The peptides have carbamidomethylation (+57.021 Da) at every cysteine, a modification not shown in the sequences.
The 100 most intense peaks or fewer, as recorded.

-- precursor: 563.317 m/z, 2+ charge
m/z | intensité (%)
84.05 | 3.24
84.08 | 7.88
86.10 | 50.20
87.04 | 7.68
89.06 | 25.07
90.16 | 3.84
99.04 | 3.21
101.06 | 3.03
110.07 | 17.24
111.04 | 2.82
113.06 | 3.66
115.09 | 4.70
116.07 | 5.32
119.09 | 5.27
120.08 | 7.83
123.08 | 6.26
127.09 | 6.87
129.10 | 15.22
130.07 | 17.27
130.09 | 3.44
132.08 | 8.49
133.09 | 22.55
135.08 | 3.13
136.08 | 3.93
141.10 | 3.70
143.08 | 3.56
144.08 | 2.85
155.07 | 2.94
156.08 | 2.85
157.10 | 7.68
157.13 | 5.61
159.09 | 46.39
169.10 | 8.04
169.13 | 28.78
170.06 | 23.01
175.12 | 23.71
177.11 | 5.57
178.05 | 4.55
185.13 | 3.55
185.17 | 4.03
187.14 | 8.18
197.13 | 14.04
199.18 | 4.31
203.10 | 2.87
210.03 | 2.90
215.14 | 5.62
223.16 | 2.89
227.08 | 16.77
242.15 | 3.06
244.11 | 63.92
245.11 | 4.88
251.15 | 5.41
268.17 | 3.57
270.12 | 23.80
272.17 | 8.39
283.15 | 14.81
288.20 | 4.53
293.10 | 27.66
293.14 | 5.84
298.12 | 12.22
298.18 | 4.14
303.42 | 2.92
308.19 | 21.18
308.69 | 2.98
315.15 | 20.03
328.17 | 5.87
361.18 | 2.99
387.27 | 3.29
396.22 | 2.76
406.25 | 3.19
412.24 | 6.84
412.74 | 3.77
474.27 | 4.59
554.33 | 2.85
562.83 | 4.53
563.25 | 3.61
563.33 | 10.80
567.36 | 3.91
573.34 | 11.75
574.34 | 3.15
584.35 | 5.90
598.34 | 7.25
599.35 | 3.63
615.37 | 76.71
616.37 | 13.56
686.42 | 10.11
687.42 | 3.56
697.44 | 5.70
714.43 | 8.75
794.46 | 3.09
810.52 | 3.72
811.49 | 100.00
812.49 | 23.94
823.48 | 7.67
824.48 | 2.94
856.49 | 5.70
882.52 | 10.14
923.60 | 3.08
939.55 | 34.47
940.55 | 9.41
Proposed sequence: WGAPVPMVIR
Probability correct: 99%
PTMs: none
Chemical formula: C53H84N14O11S
Calculated monoisotopic mass: 1124.6165 Da
Share of listed intensity explained: 53%
Bonds covered: 8 of 9
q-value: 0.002
Observed mass: 1124.619 Da
Annotation:
ion	m/z
y1	175.12
y2	288.20
y3	387.27
y5	615.37
y5²⁺	308.19
y6	714.43
y7	811.49
y7²⁺	406.25
y8	882.52
y9	939.55
b2	244.11
b3	315.15
y5-NH3	598.34
y7-NH3	794.46
internal AP-CO	141.10
internal AP	169.10
internal PV-CO	169.13
internal PV	197.13
internal APV	268.17
internal VPM	328.17
imm. L/I	86.10
imm. W	159.09
b2 isotope	245.11
y5²⁺ isotope	308.69
y5 isotope	616.37
y7 isotope	812.49
y9 isotope	940.55

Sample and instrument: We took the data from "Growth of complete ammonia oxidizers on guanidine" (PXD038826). Origin (species): Candidatus Nitrospira inopinata. Cells lysed in urea/thiourea, reduced with DTT, alkylated with iodoacetamide, trypsin digested, desalted on C18 ZipTips; nanoLC-MS on Q Exactive HF, Orbitrap MS 350-1550 m/z at 120,000 resolution. The peptides come from proteins digested with trypsin. Tandem mass spectra were obtained on Q Exactive HF by means of HCD fragmentation.